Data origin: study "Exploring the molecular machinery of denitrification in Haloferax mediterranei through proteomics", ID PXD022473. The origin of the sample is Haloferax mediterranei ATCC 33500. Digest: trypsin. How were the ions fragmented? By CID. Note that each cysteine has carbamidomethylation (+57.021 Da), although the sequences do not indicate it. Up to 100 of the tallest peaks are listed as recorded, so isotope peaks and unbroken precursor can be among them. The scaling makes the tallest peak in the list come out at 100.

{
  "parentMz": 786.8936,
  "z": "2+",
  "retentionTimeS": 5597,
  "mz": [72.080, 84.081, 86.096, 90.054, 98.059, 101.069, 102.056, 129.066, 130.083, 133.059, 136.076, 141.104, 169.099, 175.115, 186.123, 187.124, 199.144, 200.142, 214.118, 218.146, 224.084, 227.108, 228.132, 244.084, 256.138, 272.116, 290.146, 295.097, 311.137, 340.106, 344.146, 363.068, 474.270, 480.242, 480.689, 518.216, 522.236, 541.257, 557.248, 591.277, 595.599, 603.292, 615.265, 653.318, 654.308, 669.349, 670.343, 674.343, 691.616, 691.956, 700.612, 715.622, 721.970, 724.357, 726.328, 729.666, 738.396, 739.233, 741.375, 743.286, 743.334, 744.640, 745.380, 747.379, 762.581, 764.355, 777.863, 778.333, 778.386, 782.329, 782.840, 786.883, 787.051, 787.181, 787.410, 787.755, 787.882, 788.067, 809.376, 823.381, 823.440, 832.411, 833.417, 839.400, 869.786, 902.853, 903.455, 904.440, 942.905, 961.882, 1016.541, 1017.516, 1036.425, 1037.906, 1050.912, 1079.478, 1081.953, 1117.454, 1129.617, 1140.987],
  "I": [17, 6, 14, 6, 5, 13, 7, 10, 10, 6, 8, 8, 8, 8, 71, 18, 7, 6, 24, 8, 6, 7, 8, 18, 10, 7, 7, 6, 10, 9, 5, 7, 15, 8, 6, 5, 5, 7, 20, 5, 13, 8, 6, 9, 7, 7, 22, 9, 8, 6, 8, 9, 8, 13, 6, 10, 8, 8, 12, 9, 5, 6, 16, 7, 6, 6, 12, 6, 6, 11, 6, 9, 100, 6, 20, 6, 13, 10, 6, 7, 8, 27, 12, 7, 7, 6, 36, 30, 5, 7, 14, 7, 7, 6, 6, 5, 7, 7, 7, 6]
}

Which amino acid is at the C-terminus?
Arginine, symbol R.

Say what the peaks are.
175.115 = y1 +R; 290.146 = y2 +D; 474.270 = y4 +LA; 674.343 = y6 +AE; 745.380 = y7 +A; 832.411 = y8 +S; 903.455 = y9 +A; 1016.541 = y10 +I; 1129.617 = y11 +L; 214.118 = b2 +NV; 557.248 = b5 +DDL; 670.343 = b6 +I; 741.375 = b7 +A; 311.137 = b3-H2O; 653.318 = b6-NH3; 724.357 = b7-NH3; 186.123 = a2; 778.386 = precursor-NH3(2+); 344.146 = DDL internal; 72.080 = V immonium; 86.096 = L/I immonium; 102.056 = E immonium; 187.124 = a2+i; 833.417 = y8+i

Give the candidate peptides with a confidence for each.
NVDDLIASAAELADR
Confidence: 99%
Competing matches: none close

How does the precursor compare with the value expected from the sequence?
That is an error of -4.1 ppm, since the calculated m/z is 786.8968.